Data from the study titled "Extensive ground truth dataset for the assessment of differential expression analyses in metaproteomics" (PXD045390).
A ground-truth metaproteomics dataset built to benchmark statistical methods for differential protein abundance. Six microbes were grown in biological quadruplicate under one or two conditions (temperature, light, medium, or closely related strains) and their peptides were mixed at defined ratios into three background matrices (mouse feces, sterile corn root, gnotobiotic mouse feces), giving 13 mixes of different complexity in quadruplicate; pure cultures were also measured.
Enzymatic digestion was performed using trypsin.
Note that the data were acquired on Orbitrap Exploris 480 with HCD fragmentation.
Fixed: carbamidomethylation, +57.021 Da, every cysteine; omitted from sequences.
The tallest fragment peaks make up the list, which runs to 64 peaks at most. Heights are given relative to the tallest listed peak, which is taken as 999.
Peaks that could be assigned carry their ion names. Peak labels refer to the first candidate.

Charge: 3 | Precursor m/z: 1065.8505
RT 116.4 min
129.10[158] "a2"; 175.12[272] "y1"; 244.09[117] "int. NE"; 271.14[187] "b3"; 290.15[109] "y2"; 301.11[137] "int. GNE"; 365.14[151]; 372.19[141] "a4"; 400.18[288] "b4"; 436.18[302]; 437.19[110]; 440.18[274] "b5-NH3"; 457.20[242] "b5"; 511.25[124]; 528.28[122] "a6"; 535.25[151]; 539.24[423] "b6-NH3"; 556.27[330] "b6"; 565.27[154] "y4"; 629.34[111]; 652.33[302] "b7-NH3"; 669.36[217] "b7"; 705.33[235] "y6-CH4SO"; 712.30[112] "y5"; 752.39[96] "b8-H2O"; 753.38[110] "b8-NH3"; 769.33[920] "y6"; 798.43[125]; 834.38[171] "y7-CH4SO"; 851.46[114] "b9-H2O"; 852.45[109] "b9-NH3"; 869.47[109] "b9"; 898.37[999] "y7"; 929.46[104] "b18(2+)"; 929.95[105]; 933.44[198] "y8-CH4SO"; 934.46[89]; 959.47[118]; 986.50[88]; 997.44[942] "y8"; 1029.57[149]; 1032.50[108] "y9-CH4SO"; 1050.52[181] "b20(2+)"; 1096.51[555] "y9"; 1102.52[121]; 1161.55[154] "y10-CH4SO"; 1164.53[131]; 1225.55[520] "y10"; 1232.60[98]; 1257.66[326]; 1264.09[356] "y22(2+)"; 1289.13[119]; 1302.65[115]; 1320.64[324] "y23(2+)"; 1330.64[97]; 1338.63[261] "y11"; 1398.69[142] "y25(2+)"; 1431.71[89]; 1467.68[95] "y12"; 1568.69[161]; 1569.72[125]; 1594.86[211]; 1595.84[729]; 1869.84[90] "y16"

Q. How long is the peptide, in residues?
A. 29 residues.

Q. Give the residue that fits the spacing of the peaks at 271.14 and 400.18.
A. Observed 129.04, residue mass 129.04, matched to glutamate (E).

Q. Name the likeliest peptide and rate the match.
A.
1. VGNEGVITVEEAKTAETELEVVEGM(ox)QFDR (confidence 0.99)

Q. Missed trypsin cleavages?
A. Cleavage was missed after K13, for a total of 1.

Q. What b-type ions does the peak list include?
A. b3, b4, b5, b6, b7, b9, b18 and b20.

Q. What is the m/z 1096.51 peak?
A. The ion y9 gives the peak at m/z 1096.51; it corresponds to the last 9 residues (VVEGMQFDR), charge 1+.